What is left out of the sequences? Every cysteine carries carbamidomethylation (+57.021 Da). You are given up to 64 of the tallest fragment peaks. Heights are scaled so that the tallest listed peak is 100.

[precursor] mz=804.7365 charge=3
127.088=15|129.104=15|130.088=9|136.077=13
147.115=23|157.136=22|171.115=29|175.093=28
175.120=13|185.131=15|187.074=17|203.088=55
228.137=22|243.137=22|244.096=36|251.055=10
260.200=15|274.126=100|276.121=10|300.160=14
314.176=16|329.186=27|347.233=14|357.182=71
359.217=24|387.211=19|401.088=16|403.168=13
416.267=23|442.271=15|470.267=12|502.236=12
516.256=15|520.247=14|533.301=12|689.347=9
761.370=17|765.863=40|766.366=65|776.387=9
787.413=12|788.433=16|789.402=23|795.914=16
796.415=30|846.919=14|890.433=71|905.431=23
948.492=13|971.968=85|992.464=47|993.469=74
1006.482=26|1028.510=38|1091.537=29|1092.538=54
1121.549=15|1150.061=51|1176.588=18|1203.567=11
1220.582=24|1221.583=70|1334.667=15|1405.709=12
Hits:
1. IGGELYSDSLGDEKHDTATYIK: firm
Modifications: none; Calculated mass: 2411.1492 Da; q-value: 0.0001; Measured neutral mass: 2411.188 Da; Residues the ladder does not order: S9-L10, D12-K14, H15-Y20
Labelled peaks:
ion	m/z
y(1)-H2O	129.10
y(1)-NH3	130.09
Y immonium	136.08
y(1)	147.12
b(2)	171.12
b(3)	228.14
int. GGE	244.10
y(2)	260.20
int. GEL	300.16
a(4)	329.19
b(4)	357.18
a(5)	442.27
b(5)	470.27
y(12)²⁺	689.35
y(14)²⁺	789.40
y(15)²⁺	846.92
y(16)²⁺	890.43
y(8)	948.49
y(17)²⁺	971.97
y(18)²⁺	1028.51
b(11)	1092.54
y(20)²⁺	1121.55
y(21)²⁺	1150.06
Likely interfering peptide: AMAIEVSDEQGESLK (2+), giving b(2) 203.09, b(3) 274.13, y(3) 347.23, b(4) 387.21, b(5) 516.26, y(5) 533.30, y(8) 905.43, y(9) 992.46, y(10) 1091.54, y(11) 1220.58

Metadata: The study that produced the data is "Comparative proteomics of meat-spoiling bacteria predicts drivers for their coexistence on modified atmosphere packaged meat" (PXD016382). Enzyme used for proteolysis: trypsin. Note that the data were acquired on Q Exactive HF-X with HCD fragmentation.